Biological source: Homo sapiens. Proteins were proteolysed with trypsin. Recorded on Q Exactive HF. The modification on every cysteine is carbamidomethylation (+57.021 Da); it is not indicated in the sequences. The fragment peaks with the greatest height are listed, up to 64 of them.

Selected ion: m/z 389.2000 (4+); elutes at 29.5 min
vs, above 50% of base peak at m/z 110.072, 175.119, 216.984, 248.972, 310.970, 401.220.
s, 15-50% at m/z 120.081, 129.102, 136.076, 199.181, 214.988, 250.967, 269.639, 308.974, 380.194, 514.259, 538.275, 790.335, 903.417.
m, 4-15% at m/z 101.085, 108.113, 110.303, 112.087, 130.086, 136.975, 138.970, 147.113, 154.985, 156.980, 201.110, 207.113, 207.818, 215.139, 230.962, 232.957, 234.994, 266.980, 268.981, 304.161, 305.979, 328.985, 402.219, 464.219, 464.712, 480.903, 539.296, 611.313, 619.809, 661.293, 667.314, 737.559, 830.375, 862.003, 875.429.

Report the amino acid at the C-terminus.
The residue is arginine (R).

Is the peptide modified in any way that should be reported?
The answer is no.

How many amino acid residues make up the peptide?
It contains 12 residues.

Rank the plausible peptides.
LIERDPYEHPER
Estimated confidence: very strong

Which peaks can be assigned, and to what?
175.119 -> y1 | 304.161 -> y2 | 401.220 -> y3 | 201.110 -> y3^2 | 538.275 -> y4 | 269.639 -> y4^2 | 667.314 -> y5 | 830.375 -> y6 | 464.219 -> y7^2 | 480.903 -> y11^3 | 199.181 -> a2 | 514.259 -> int IERD | 110.072 -> imm H | 112.087 -> imm R-NH3 | 136.076 -> imm Y